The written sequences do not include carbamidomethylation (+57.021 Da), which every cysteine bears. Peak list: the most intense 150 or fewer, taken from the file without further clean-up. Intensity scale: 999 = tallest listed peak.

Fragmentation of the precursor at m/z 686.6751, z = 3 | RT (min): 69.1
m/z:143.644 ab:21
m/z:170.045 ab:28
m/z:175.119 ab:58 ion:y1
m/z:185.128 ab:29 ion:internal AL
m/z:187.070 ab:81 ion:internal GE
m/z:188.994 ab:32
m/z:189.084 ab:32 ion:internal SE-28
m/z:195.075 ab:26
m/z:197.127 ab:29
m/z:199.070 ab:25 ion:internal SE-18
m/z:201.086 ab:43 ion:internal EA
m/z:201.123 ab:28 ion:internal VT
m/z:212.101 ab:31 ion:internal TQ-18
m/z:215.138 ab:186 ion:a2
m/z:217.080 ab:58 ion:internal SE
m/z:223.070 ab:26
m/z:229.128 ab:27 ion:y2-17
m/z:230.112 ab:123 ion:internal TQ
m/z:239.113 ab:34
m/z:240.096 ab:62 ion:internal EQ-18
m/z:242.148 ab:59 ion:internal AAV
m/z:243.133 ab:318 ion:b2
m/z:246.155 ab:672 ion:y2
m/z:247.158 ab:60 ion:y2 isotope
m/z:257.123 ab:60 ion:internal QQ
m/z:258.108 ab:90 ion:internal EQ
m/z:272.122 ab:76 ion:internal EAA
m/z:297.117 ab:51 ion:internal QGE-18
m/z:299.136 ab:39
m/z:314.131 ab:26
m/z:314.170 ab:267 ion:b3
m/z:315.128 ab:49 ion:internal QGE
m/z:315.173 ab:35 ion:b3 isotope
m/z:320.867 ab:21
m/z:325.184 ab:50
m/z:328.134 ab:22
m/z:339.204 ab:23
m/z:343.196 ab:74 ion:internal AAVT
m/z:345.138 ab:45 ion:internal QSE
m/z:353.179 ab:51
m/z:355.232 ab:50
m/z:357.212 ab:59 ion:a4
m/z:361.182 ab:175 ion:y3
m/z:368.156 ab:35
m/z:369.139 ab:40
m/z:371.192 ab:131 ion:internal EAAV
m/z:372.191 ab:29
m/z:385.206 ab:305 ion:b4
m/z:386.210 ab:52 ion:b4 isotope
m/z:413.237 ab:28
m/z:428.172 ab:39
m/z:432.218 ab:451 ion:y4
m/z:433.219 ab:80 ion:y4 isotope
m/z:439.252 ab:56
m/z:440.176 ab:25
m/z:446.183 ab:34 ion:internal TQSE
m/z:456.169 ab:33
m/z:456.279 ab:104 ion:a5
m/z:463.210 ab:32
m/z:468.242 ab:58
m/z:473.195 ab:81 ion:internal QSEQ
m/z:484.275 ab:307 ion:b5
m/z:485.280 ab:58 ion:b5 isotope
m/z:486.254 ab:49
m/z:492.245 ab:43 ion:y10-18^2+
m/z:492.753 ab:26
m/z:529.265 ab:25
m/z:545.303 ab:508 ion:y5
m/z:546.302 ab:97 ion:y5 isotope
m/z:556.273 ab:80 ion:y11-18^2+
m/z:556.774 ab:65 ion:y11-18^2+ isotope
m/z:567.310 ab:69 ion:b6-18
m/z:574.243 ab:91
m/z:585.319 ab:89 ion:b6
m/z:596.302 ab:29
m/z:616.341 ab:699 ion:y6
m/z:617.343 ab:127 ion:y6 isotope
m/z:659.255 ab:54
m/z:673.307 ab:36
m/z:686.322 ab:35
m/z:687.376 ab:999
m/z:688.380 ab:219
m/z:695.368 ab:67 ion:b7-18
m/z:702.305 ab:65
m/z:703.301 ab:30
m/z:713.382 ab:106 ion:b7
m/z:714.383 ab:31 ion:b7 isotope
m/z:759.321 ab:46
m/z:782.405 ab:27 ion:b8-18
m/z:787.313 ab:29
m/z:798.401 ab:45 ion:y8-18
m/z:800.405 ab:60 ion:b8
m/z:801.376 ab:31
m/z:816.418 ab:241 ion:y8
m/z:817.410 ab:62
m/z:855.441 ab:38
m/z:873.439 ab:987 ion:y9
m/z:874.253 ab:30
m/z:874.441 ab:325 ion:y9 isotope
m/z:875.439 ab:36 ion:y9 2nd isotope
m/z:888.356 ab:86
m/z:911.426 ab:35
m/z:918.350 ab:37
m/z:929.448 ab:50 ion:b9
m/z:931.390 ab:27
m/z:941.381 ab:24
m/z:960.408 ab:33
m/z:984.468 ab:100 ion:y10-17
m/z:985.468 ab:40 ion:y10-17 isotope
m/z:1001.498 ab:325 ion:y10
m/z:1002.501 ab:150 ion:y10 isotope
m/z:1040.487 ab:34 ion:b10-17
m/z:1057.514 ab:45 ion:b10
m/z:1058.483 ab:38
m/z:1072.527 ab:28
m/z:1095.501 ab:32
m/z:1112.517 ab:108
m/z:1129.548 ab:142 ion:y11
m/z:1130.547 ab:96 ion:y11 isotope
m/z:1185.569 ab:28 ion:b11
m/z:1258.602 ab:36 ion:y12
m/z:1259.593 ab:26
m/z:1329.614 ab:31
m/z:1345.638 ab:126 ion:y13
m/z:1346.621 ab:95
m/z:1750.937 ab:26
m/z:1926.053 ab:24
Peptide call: LEAAVTQSEQQGEAALADAR
Assignment confidence: confident, 99%
Other contenders: n/a
PTMs: none
Chemical formula: C84H140N26O34
Calculated mass: 2057.0025 Da
Error: +0.5 ppm
Explained intensity: 73%
Bonds covered: 17 of 19
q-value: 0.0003
Neutral mass: 2057.003 Da

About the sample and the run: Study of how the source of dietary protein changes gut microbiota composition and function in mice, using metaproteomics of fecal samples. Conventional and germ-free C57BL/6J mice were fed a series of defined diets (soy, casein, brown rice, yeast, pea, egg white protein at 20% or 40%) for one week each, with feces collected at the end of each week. Recorded for this sample: strain: C57BL/6J; material: feces; treatment: 20% casein protein diet. The digest was prepared with trypsin. The instrument in this experiment was Q Exactive HF; ions were fragmented by HCD.